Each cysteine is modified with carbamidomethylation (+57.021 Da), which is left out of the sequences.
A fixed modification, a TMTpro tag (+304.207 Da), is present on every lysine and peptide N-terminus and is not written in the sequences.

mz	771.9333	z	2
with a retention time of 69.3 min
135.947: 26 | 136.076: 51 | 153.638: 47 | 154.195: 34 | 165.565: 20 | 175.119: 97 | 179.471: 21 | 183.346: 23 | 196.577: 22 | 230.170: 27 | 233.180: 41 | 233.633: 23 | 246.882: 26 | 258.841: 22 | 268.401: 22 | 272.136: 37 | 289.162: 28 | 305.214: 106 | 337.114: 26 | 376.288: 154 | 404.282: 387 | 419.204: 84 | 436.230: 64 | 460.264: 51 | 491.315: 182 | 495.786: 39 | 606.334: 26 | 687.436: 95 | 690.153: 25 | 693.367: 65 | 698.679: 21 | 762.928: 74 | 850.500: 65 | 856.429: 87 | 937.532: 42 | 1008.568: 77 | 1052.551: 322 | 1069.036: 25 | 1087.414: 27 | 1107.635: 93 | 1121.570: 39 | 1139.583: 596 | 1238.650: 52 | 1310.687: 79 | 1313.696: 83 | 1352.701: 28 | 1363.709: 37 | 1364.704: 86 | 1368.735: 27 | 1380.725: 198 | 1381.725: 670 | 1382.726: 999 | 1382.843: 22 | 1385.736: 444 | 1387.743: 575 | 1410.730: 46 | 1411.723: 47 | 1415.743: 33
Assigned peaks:
136.076 → Imm-Y
175.119 → y1
272.136 → y3-NH3
289.162 → y3
305.214 → intact tag
376.288 → a1
404.282 → b1
419.204 → y4-NH3
436.230 → y4
491.315 → b2
606.334 → y6
687.436 → b4
693.367 → y7
762.928 → prec-H2O^2
850.500 → b5
856.429 → y8
937.532 → b6
1008.568 → b7
1052.551 → y10
1107.635 → b8
1121.570 → y11-H2O
1139.583 → y11
1368.735 → b11
Proposed sequence: VSPVYSAVFGGR (firm, 99%)
Elemental formula: C65[13C]7H112N16[15N]2O19; Calculated mass: 1541.8527 Da; Error: -0.4 ppm; Share of listed intensity explained: 41%; Cleavages seen: 9 of 11; Observed mass: 1541.852 Da; Residues whose order the peaks leave open: P3-V4

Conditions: The sample was taken from Mus musculus. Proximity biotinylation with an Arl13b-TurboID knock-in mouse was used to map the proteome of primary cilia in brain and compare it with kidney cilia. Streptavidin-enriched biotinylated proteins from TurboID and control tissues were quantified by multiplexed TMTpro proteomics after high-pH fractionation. The protease used was trypsin. The method of fragmentation was HCD.